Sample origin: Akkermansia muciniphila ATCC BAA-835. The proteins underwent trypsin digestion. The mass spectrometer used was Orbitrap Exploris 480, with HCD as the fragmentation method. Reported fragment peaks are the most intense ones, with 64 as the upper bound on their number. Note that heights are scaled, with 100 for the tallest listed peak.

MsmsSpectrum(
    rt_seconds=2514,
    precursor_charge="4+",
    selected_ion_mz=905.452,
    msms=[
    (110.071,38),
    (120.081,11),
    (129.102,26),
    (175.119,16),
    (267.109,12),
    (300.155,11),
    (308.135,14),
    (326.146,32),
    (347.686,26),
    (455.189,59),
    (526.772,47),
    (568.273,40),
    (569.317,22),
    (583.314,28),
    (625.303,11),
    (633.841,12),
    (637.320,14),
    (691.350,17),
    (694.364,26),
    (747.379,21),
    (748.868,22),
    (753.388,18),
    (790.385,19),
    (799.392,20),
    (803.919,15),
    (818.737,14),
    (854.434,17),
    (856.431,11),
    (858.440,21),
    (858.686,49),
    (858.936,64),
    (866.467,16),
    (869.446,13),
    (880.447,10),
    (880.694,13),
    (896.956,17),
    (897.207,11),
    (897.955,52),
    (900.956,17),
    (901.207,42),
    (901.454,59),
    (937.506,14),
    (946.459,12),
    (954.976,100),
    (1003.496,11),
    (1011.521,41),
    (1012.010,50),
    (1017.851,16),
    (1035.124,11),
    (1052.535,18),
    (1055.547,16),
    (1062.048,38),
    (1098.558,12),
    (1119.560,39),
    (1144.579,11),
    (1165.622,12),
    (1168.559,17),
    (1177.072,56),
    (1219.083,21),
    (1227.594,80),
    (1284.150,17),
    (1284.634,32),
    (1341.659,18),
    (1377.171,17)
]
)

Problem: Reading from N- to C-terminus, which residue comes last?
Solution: R (arginine).

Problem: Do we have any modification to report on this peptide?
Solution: Modifications to report: none.

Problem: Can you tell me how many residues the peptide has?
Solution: 31 residues in total.

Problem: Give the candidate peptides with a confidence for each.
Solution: TSHEIGKIADITDDTLNGMIKQEWLDSFRER
Match probability: 0.99

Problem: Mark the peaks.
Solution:
immonium H: 110.071
immonium F: 120.081
y1: 175.119
internal HE: 267.109
internal EIG: 300.155
b3-18: 308.135
b3: 326.146
y5^2: 347.686
b4: 455.189
b10^2: 526.772
b5: 568.273
b11^2: 583.314
b6: 625.303
b12^2: 633.841
b13^2: 691.350
y5: 694.364
y11^2: 747.379
b14^2: 748.868
b7: 753.388
b15-18^2: 790.385
b15^2: 799.392
y12^2: 803.919
y20^3: 818.737
y21^3: 856.431
y29^4: 858.440
y29^4 13C: 858.686
y29^4 13C2: 858.936
b8: 866.467
y13^2: 869.446
y14^2: 897.955
precursor-18^4: 900.956
precursor-17^4: 901.207
precursor-17^4 13C: 901.454
b9: 937.506
y15-17^2: 946.459
y15^2: 954.976
y16^2: 1011.521
y26^3: 1017.851
b10: 1052.535
y27^3: 1055.547
y17^2: 1062.048
y28^3: 1098.558
y18^2: 1119.560
b11: 1165.622
y19-17^2: 1168.559
y19^2: 1177.072
y20-17^2: 1219.083
y20^2: 1227.594
y21^2: 1284.150
y22^2: 1341.659
y23^2: 1377.171